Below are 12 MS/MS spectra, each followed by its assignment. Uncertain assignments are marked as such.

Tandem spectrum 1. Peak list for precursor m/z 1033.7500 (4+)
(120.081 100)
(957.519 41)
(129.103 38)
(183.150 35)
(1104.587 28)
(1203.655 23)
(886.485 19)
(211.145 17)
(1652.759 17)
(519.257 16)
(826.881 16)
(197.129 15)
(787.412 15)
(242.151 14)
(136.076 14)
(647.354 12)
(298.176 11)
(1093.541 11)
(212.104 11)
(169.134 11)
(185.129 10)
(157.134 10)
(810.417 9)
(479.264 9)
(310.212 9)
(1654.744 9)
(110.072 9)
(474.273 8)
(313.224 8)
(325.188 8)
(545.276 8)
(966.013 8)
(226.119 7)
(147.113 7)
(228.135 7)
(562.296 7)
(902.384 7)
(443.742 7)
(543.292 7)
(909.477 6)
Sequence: KVGYNPAGVAFVPISGFNGDNMLEPSTNC[Carbamidomethyl]PWYKGWEK at M+2, 60%; or KVGYNPAGVAFVPISGFN[Deamidated]GDNMLEPSTNC[Carbamidomethyl]PWYKGWEK at M+1, 25%; or KVGYNPAGVAFVPISGFNGDN[Deamidated]MLEPSTNC[Carbamidomethyl]PWYKGWEK at M+1, 5%
The extra dalton could be deamidation or an isotope peak.
Assignments (best match):
(120.081 100) = immonium F
(957.519 41) = b10
(129.103 38) = y1-18
(183.150 35) = n/a
(1104.587 28) = b11
(1203.655 23) = b12
(886.485 19) = b9
(211.145 17) = b2-17
(1652.759 17) = y13
(519.257 16) = y4
(826.881 16) = y13^2+
(197.129 15) = int. VP
(787.412 15) = b8
(242.151 14) = n/a
(136.076 14) = immonium Y
(647.354 12) = y5
(298.176 11) = int. PIS
(1093.541 11) = y8
(212.104 11) = int. NP
(169.134 11) = int. VP-28
(185.129 10) = n/a
(157.134 10) = n/a
(810.417 9) = y6
(479.264 9) = b10^2+
(310.212 9) = int. VPI
(1654.744 9) = n/a
(110.072 9) = n/a
(474.273 8) = n/a
(313.224 8) = n/a
(325.188 8) = int. PAGV
(545.276 8) = b5-17
(966.013 8) = n/a
(226.119 7) = int. PAG
(147.113 7) = y1
(228.135 7) = int. AGV
(562.296 7) = b5
(902.384 7) = n/a
(443.742 7) = b9^2+
(543.292 7) = int. PAGVAF
(909.477 6) = n/a

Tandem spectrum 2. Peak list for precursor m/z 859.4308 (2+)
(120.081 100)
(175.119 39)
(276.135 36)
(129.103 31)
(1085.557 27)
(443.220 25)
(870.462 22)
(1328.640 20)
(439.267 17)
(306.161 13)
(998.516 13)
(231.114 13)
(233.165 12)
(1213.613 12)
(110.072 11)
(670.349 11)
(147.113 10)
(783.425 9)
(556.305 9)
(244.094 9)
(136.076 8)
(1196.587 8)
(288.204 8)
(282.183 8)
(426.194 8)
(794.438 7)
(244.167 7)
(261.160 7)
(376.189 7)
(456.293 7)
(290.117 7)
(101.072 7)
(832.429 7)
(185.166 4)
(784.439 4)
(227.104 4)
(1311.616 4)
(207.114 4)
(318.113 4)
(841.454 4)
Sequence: GAFIDQSQSLNIHMR at M+1, 99%
Mods: none | Order taken from the database: G1-F3
Assignments:
(120.081 100) = immonium F
(175.119 39) = y1
(276.135 36) = b3
(129.103 31) = n/a
(1085.557 27) = y9
(443.220 25) = y3
(870.462 22) = y7
(1328.640 20) = y11
(439.267 17) = n/a
(306.161 13) = y2
(998.516 13) = y8
(231.114 13) = n/a
(233.165 12) = int. FI-28
(1213.613 12) = y10
(110.072 11) = immonium H
(670.349 11) = y5
(147.113 10) = n/a
(783.425 9) = y6
(556.305 9) = y4
(244.094 9) = int. DQ
(136.076 8) = n/a
(1196.587 8) = y10-17
(288.204 8) = n/a
(282.183 8) = n/a
(426.194 8) = y3-17
(794.438 7) = n/a
(244.167 7) = n/a
(261.160 7) = int. FI
(376.189 7) = int. FID
(456.293 7) = n/a
(290.117 7) = n/a
(101.072 7) = a2
(832.429 7) = n/a
(185.166 4) = n/a
(784.439 4) = n/a
(227.104 4) = n/a
(1311.616 4) = y11-17
(207.114 4) = n/a
(318.113 4) = n/a
(841.454 4) = n/a

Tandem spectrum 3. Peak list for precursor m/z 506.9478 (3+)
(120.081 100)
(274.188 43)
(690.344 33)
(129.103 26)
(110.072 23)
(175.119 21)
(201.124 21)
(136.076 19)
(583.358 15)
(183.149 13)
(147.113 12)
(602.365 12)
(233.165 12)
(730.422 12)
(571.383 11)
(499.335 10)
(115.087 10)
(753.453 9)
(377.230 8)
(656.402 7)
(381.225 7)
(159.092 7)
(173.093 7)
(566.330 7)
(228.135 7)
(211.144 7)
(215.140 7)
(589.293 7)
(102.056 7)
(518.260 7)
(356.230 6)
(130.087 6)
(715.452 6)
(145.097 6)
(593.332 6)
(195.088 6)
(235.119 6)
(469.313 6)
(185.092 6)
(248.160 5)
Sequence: none found

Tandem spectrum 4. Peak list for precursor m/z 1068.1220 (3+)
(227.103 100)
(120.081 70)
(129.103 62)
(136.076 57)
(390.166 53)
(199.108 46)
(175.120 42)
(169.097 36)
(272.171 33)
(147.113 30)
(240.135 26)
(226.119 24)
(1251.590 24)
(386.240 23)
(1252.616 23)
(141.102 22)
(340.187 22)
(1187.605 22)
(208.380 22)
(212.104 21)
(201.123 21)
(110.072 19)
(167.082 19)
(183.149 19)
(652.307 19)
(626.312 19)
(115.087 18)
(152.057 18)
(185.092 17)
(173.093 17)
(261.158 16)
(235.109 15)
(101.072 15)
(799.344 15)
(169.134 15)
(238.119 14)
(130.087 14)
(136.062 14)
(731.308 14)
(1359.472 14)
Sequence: DEDRTNT[Phospho]FC[Carbamidomethyl]GTPEYLAPELLM[Oxidation]GNGYNK at M+1, 30%; or DEDRTNTFC[Carbamidomethyl]GT[Phospho]PEYLAPELLM[Oxidation]GNGYNK at M+1, 20%; or DEDRT[Phospho]NTFC[Carbamidomethyl]GTPEYLAPELLM[Oxidation]GNGYNK at M+1, 5%; or none of these, 45%
The fragments leave the site open.
Assignments (best match):
(227.103 100) = n/a
(120.081 70) = immonium F
(129.103 62) = y1-18
(136.076 57) = immonium Y
(390.166 53) = int. PEY
(199.108 46) = n/a
(175.120 42) = n/a
(169.097 36) = n/a
(272.171 33) = n/a
(147.113 30) = y1
(240.135 26) = n/a
(226.119 24) = n/a
(1251.590 24) = y11
(386.240 23) = n/a
(1252.616 23) = n/a
(141.102 22) = n/a
(340.187 22) = int. PEL
(1187.605 22) = y11-64
(208.380 22) = n/a
(212.104 21) = n/a
(201.123 21) = n/a
(110.072 19) = n/a
(167.082 19) = n/a
(183.149 19) = n/a
(652.307 19) = y6
(626.312 19) = y11^2+
(115.087 18) = n/a
(152.057 18) = n/a
(185.092 17) = n/a
(173.093 17) = n/a
(261.158 16) = y2
(235.109 15) = n/a
(101.072 15) = n/a
(799.344 15) = y7
(169.134 15) = n/a
(238.119 14) = n/a
(130.087 14) = y1-17
(136.062 14) = n/a
(731.308 14) = b6
(1359.472 14) = b11-18

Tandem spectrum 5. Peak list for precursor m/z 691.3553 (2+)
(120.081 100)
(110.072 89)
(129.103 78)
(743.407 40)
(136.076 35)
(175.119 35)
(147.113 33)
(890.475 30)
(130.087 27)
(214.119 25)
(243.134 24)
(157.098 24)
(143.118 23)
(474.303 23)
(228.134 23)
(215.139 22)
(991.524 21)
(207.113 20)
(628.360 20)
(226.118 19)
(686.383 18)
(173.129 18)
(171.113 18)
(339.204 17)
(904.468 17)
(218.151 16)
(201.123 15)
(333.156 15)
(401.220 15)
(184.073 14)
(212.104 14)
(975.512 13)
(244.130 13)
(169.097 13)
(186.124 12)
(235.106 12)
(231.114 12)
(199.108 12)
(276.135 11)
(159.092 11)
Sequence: GVSFTFGPD[Methyl]VVSR, 65%; or GVSFTFGPDVVSR[Methyl], 10%; or none of these, 25%
The fragments leave the site open.
Assignments (best match):
(120.081 100) = immonium F
(110.072 89) = n/a
(129.103 78) = a2
(743.407 40) = y7
(136.076 35) = n/a
(175.119 35) = y1
(147.113 33) = n/a
(890.475 30) = y8
(130.087 27) = n/a
(214.119 25) = n/a
(243.134 24) = n/a
(157.098 24) = b2
(143.118 23) = n/a
(474.303 23) = n/a
(228.134 23) = n/a
(215.139 22) = n/a
(991.524 21) = y9
(207.113 20) = n/a
(628.360 20) = n/a
(226.118 19) = b3-18
(686.383 18) = y6
(173.129 18) = n/a
(171.113 18) = n/a
(339.204 17) = n/a
(904.468 17) = n/a
(218.151 16) = n/a
(201.123 15) = n/a
(333.156 15) = n/a
(401.220 15) = n/a
(184.073 14) = n/a
(212.104 14) = n/a
(975.512 13) = n/a
(244.130 13) = b3
(169.097 13) = n/a
(186.124 12) = n/a
(235.106 12) = n/a
(231.114 12) = n/a
(199.108 12) = n/a
(276.135 11) = n/a
(159.092 11) = n/a

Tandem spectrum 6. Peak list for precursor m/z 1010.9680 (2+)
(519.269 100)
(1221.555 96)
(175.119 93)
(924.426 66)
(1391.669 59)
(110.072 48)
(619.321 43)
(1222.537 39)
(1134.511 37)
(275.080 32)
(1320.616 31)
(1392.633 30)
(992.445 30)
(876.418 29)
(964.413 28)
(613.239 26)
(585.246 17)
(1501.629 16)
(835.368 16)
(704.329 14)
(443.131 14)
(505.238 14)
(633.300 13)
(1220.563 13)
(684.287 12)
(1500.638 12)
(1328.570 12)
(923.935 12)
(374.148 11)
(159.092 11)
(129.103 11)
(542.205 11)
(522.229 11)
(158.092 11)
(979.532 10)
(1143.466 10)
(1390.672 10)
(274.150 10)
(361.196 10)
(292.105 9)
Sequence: AANC[Carbamidomethyl]GGVAVSGLEMAQNSQ[Deamidated]R, 70%; or AANC[Carbamidomethyl]GGVAVSGLEMAQN[Deamidated]SQR, 25%
The fragments leave the site open.
Assignments (best match):
(519.269 100) = n/a
(1221.555 96) = y11
(175.119 93) = y1
(924.426 66) = n/a
(1391.669 59) = y13
(110.072 48) = n/a
(619.321 43) = n/a
(1222.537 39) = n/a
(1134.511 37) = y10
(275.080 32) = int. NC[Carbamidomethyl]
(1320.616 31) = y12
(1392.633 30) = n/a
(992.445 30) = n/a
(876.418 29) = n/a
(964.413 28) = y8
(613.239 26) = b7-17
(585.246 17) = n/a
(1501.629 16) = n/a
(835.368 16) = y7
(704.329 14) = y6
(443.131 14) = n/a
(505.238 14) = y4
(633.300 13) = y5
(1220.563 13) = n/a
(684.287 12) = b8-17
(1500.638 12) = n/a
(1328.570 12) = n/a
(923.935 12) = n/a
(374.148 11) = int. C[Carbamidomethyl]GGV
(159.092 11) = n/a
(129.103 11) = n/a
(542.205 11) = n/a
(522.229 11) = n/a
(158.092 11) = y1-17
(979.532 10) = n/a
(1143.466 10) = n/a
(1390.672 10) = n/a
(274.150 10) = n/a
(361.196 10) = n/a
(292.105 9) = n/a

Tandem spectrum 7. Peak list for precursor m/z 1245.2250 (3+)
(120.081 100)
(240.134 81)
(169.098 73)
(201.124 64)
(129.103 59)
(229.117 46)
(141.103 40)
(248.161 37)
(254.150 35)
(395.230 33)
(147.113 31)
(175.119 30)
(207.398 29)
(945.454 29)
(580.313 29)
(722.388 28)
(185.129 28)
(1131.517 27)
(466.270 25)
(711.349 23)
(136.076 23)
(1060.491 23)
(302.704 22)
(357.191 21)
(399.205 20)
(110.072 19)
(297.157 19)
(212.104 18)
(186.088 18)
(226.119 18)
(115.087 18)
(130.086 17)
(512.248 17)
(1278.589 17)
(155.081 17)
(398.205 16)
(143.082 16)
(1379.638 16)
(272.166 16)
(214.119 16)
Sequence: GSLAS[Phospho]PGGIGDSTLGGSAAAGGGGGVFDTFADSFMNAFTK at M+1, 55%; or GSLASPGGIGDS[Phospho]TLGGSAAAGGGGGVFDTFADSFMNAFTK at M+1, 10%; or GS[Phospho]LASPGGIGDSTLGGSAAAGGGGGVFDTFADSFMNAFTK at M+1, 10%; or GSLASPGGIGDST[Phospho]LGGSAAAGGGGGVFDTFADSFMNAFTK at M+1, 5%; or none of these, 20%
The fragments leave the site open.
Assignments (best match):
(120.081 100) = immonium F
(240.134 81) = b3-18
(169.098 73) = n/a
(201.124 64) = int. SL
(129.103 59) = y1-18
(229.117 46) = n/a
(141.103 40) = n/a
(248.161 37) = y2
(254.150 35) = n/a
(395.230 33) = y3
(147.113 31) = y1
(175.119 30) = n/a
(207.398 29) = n/a
(945.454 29) = y8
(580.313 29) = y5
(722.388 28) = b9-98
(185.129 28) = int. LA
(1131.517 27) = y10
(466.270 25) = y4
(711.349 23) = y6
(136.076 23) = n/a
(1060.491 23) = y9
(302.704 22) = n/a
(357.191 21) = n/a
(399.205 20) = n/a
(110.072 19) = n/a
(297.157 19) = n/a
(212.104 18) = int. PGG
(186.088 18) = int. NA
(226.119 18) = n/a
(115.087 18) = int. AA-28
(130.086 17) = y1-17
(512.248 17) = n/a
(1278.589 17) = y11
(155.081 17) = int. PG
(398.205 16) = b5-98
(143.082 16) = int. AA
(1379.638 16) = y12
(272.166 16) = n/a
(214.119 16) = int. AAA

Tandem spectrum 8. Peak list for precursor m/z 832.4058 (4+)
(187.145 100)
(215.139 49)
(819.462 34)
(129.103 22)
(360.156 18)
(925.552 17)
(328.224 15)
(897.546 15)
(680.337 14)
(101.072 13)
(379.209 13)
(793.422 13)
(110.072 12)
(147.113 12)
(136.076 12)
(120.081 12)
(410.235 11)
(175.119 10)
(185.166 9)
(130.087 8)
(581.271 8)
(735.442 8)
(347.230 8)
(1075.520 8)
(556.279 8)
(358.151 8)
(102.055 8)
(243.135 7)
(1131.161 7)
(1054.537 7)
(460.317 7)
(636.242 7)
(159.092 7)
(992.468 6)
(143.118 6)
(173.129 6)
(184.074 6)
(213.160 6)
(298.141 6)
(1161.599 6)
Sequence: TILVYGHYDVQPAEKSDGWDTEPFDLTVK at M+3, 65%; or TILVYGHYDVQ[Deamidated]PAEKSDGWDTEPFDLTVK at M+2, 25%
The extra dalton could be deamidation or an isotope peak.
Assignments (best match):
(187.145 100) = a2
(215.139 49) = b2
(819.462 34) = y7
(129.103 22) = y1-18
(360.156 18) = int. PFD
(925.552 17) = n/a
(328.224 15) = b3
(897.546 15) = n/a
(680.337 14) = n/a
(101.072 13) = immonium Q
(379.209 13) = n/a
(793.422 13) = n/a
(110.072 12) = immonium H
(147.113 12) = y1
(136.076 12) = immonium Y
(120.081 12) = immonium F
(410.235 11) = y7^2+
(175.119 10) = n/a
(185.166 9) = int. LV-28
(130.087 8) = y1-17
(581.271 8) = n/a
(735.442 8) = n/a
(347.230 8) = y3
(1075.520 8) = n/a
(556.279 8) = n/a
(358.151 8) = int. YGH
(102.055 8) = immonium E
(243.135 7) = n/a
(1131.161 7) = n/a
(1054.537 7) = n/a
(460.317 7) = y4
(636.242 7) = n/a
(159.092 7) = immonium W
(992.468 6) = n/a
(143.118 6) = n/a
(173.129 6) = n/a
(184.074 6) = n/a
(213.160 6) = int. LV
(298.141 6) = int. PAE
(1161.599 6) = b10

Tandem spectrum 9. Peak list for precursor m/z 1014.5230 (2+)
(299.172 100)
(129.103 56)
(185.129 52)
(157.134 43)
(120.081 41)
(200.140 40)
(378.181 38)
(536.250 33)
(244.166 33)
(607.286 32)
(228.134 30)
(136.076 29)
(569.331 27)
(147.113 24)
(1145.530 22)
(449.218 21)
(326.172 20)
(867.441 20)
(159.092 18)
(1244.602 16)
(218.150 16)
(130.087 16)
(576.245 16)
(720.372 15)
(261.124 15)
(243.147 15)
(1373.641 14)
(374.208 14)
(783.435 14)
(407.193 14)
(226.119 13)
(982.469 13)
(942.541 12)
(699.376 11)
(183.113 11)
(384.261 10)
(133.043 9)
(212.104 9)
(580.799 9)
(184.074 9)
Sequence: AININKEVYDFLASAC[Carbamidomethyl]AK at M+1, 99%
Mods: carbamidomethylation on C16 | Order taken from the database: A1-I2, I4-K6
Assignments:
(299.172 100) = b3
(129.103 56) = y1-18
(185.129 52) = b2
(157.134 43) = a2
(120.081 41) = immonium F
(200.140 40) = y2-18
(378.181 38) = y3
(536.250 33) = y5
(244.166 33) = n/a
(607.286 32) = y6
(228.134 30) = int. IN
(136.076 29) = immonium Y
(569.331 27) = n/a
(147.113 24) = y1
(1145.530 22) = y10
(449.218 21) = y4
(326.172 20) = n/a
(867.441 20) = y8
(159.092 18) = n/a
(1244.602 16) = y11
(218.150 16) = y2
(130.087 16) = y1-17
(576.245 16) = n/a
(720.372 15) = y7
(261.124 15) = n/a
(243.147 15) = int. NK
(1373.641 14) = y12
(374.208 14) = n/a
(783.435 14) = b7
(407.193 14) = n/a
(226.119 13) = n/a
(982.469 13) = y9
(942.541 12) = n/a
(699.376 11) = n/a
(183.113 11) = n/a
(384.261 10) = n/a
(133.043 9) = immonium C(cam)
(212.104 9) = n/a
(580.799 9) = b10^2+
(184.074 9) = n/a

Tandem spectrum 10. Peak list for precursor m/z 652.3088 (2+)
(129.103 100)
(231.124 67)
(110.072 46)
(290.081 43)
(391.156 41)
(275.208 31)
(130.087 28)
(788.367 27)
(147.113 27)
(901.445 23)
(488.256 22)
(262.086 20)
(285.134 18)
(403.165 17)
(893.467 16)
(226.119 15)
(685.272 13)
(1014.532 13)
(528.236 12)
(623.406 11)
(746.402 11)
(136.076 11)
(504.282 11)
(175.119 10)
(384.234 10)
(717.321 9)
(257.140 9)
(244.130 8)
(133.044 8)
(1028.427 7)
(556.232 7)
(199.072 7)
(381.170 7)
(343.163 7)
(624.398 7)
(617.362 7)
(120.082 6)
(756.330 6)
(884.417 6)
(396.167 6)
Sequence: C[Carbamidomethyl]EIIAND[Methyl]QGNR, 45%; or C[Carbamidomethyl]EIIANDQGNR[Methyl], 20%; or none of these, 35%
The fragments leave the site open.
Assignments (best match):
(129.103 100) = n/a
(231.124 67) = n/a
(110.072 46) = n/a
(290.081 43) = b2
(391.156 41) = n/a
(275.208 31) = n/a
(130.087 28) = n/a
(788.367 27) = y7
(147.113 27) = n/a
(901.445 23) = y8
(488.256 22) = n/a
(262.086 20) = a2
(285.134 18) = n/a
(403.165 17) = b3
(893.467 16) = n/a
(226.119 15) = n/a
(685.272 13) = n/a
(1014.532 13) = y9
(528.236 12) = n/a
(623.406 11) = n/a
(746.402 11) = n/a
(136.076 11) = n/a
(504.282 11) = n/a
(175.119 10) = y1
(384.234 10) = n/a
(717.321 9) = y6
(257.140 9) = n/a
(244.130 8) = n/a
(133.044 8) = a1
(1028.427 7) = n/a
(556.232 7) = n/a
(199.072 7) = n/a
(381.170 7) = n/a
(343.163 7) = n/a
(624.398 7) = n/a
(617.362 7) = n/a
(120.082 6) = n/a
(756.330 6) = n/a
(884.417 6) = y8-17
(396.167 6) = n/a

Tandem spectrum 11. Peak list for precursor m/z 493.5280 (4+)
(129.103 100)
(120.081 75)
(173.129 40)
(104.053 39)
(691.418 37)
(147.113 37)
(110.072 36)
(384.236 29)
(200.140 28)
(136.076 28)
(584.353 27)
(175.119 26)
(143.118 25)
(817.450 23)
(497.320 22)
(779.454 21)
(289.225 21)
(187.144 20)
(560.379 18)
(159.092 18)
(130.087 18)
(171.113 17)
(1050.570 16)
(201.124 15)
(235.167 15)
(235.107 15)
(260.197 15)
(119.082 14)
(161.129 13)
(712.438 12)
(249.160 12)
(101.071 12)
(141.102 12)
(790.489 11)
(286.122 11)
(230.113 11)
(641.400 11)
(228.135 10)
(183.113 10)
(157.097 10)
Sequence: LNRLPAGGVGDMVMATVK[Methyl]K, 90%
Mods: methylation on K18 | Order taken from the database: L1-N2, P5-G8, V9-D11, A15-V17
Assignments:
(129.103 100) = y1-18
(120.081 75) = n/a
(173.129 40) = n/a
(104.053 39) = immonium M
(691.418 37) = y6
(147.113 37) = y1
(110.072 36) = n/a
(384.236 29) = b3
(200.140 28) = a2
(136.076 28) = n/a
(584.353 27) = n/a
(175.119 26) = n/a
(143.118 25) = n/a
(817.450 23) = n/a
(497.320 22) = b4
(779.454 21) = b8
(289.225 21) = y2
(187.144 20) = n/a
(560.379 18) = y5
(159.092 18) = n/a
(130.087 18) = y1-17
(171.113 17) = n/a
(1050.570 16) = b11
(201.124 15) = n/a
(235.167 15) = n/a
(235.107 15) = n/a
(260.197 15) = n/a
(119.082 14) = n/a
(161.129 13) = n/a
(712.438 12) = n/a
(249.160 12) = n/a
(101.071 12) = n/a
(141.102 12) = n/a
(790.489 11) = y7
(286.122 11) = n/a
(230.113 11) = n/a
(641.400 11) = n/a
(228.135 10) = b2
(183.113 10) = n/a
(157.097 10) = n/a

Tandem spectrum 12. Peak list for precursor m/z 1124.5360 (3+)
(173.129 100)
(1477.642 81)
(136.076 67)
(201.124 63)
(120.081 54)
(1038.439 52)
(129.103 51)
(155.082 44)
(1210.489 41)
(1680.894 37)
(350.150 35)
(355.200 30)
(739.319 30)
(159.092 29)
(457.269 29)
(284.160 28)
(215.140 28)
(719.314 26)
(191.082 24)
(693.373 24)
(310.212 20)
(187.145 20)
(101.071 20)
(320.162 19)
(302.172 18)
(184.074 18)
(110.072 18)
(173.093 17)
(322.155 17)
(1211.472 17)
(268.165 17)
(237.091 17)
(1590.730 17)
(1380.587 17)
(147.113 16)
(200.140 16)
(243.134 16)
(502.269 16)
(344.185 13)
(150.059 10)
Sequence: TVTAFVDQGLDDKNYIIPGLGDFGDRYYSM at M+1, 75%; or TVTAFVDQGLDDKN[Deamidated]YIIPGLGDFGDRYYSM, 10%; or none of these, 15%
The extra dalton could be deamidation or an isotope peak.
Assignments (best match):
(173.129 100) = a2
(1477.642 81) = y13
(136.076 67) = immonium Y
(201.124 63) = b2
(120.081 54) = immonium F
(1038.439 52) = y8
(129.103 51) = n/a
(155.082 44) = int. PG
(1210.489 41) = y10
(1680.894 37) = n/a
(350.150 35) = n/a
(355.200 30) = b4-18
(739.319 30) = y13^2+
(159.092 29) = n/a
(457.269 29) = n/a
(284.160 28) = b3-18
(215.140 28) = n/a
(719.314 26) = y5
(191.082 24) = n/a
(693.373 24) = n/a
(310.212 20) = n/a
(187.145 20) = n/a
(101.071 20) = immonium Q
(320.162 19) = int. TAF
(302.172 18) = b3
(184.074 18) = n/a
(110.072 18) = n/a
(173.093 17) = int. TA
(322.155 17) = n/a
(1211.472 17) = n/a
(268.165 17) = int. IPG
(237.091 17) = y2
(1590.730 17) = y14
(1380.587 17) = y12
(147.113 16) = n/a
(200.140 16) = n/a
(243.134 16) = n/a
(502.269 16) = b5-18
(344.185 13) = n/a
(150.059 10) = y1

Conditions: Taxon: Neurospora crassa. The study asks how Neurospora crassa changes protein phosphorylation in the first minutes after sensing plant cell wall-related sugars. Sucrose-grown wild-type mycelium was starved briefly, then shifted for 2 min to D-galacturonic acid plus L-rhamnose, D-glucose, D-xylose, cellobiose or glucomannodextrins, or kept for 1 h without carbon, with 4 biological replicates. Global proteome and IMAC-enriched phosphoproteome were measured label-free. Digested with trypsin. Mass spectrometer: Q Exactive.